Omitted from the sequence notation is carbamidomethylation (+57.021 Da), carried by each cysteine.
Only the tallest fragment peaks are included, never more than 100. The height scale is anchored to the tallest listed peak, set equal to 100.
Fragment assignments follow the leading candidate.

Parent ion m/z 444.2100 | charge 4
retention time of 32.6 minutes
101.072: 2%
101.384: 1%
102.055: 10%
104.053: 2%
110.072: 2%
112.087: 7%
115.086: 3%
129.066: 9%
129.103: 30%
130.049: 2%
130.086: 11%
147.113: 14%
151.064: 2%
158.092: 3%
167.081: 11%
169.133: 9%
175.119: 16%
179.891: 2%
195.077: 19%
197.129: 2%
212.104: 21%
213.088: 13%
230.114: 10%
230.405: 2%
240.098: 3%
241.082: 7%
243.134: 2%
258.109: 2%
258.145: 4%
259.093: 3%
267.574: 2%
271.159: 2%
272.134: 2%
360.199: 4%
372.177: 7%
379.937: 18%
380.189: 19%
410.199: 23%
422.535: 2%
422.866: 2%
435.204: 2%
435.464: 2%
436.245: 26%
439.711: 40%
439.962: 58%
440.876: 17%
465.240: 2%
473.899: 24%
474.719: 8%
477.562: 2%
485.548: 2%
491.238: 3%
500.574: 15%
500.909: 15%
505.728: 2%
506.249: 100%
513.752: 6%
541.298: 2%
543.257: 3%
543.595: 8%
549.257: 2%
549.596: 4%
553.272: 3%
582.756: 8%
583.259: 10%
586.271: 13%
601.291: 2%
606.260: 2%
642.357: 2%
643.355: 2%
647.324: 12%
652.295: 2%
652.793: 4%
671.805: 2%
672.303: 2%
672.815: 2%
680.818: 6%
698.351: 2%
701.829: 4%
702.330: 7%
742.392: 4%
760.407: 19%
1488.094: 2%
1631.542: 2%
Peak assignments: 101.07 a1, 102.06 imm. E, 104.05 imm. M, 112.09 imm. R-NH3, 158.09 y1-NH3, 169.13 internal PV-CO, 175.12 y1, 197.13 internal PV, 230.11 a2, 240.10 b2-H2O, 241.08 b2-NH3, 258.11 b2, 259.09 internal EE, 272.13 y2-NH3, 360.20 y3, 379.94 y13++++, 380.19 y13++++ isotope, 410.20 y7++, 439.71 prec-H2O++++, 439.96 prec-NH3++++, 440.88 y11+++, 473.90 y12+++, 474.72 y8++, 491.24 y4, 506.25 y13+++, 549.26 y14+++, 549.60 y14+++ isotope, 582.76 y10++, 583.26 y10++ isotope, 606.26 y5, 652.30 y11-NH3++, 698.35 internal PVRSEE, 701.83 y12-NH3++
Assignment: QEPVRSEEGRDMANR [90%]
Formula: C69H116N26O27S
Monoisotopic mass: 1772.8224 Da
Error: -6.5 ppm
Explained intensity: 56%
Backbone bonds with an ion: 11 of 14
From protein: Rho-related GTP-binding protein RhoC (RHOC, P08134)
Protein positions: 136-150
Protein's organism: Homo sapiens
Precursor neutral mass: 1772.811 Da

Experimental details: The sample comes from Homo sapiens. Recorded for this sample: material: cells; extract: HLA class I bound peptides (immunoprecipitation); fraction: SCX fraction 2. MS/MS fragmentation: HCD.